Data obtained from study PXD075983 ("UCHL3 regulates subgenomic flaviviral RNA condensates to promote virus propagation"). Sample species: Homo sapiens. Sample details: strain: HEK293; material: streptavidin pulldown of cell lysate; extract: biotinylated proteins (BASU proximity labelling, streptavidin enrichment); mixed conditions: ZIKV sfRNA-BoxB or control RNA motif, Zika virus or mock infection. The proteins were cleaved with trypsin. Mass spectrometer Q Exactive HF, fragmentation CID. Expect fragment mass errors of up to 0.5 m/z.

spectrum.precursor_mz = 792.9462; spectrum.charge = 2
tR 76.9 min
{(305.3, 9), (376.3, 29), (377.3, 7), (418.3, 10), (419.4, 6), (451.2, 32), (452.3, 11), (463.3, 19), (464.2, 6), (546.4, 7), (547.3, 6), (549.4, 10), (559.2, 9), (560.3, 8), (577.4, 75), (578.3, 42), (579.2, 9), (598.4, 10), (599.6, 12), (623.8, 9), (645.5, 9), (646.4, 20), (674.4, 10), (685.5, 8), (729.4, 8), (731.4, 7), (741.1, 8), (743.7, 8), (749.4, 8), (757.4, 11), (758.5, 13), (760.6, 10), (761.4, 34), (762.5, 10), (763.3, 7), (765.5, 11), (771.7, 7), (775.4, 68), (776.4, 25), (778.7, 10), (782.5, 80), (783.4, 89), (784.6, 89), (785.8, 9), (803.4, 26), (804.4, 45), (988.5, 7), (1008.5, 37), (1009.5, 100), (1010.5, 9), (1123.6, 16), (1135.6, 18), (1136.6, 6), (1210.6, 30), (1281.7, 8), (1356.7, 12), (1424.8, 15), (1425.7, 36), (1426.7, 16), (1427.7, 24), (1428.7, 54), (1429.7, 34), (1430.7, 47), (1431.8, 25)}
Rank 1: [TMTpro]-ASNPEPSFK[TMTpro] (99%)
Modifications: a TMTpro tag on the N-terminus and a TMTpro tag on K9
Elemental formula: C59[13C]14H115N13[15N]4O21
Precursor mass error: -1.6 ppm
Share of listed intensity explained: 28%
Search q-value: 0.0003
Taxon: Homo sapiens
Observed mass: 1583.878 Da
Order not fixed by the main ion series: none
Matched peaks: y4 = 782.5 | b3 = 577.4 | y6 = 1008.5 | y1 = 451.2 | b1 = 376.3 | b5 = 803.4 | a4 = 646.4 | b2 = 463.3 | y1 13C = 452.3 | y4-NH3 = 765.5 | a3 = 549.4 | y2 = 598.4 | b4 = 674.4 | b3-H2O = 559.2 | y3 = 685.5 | b1 13C = 377.3 | b2 13C = 464.2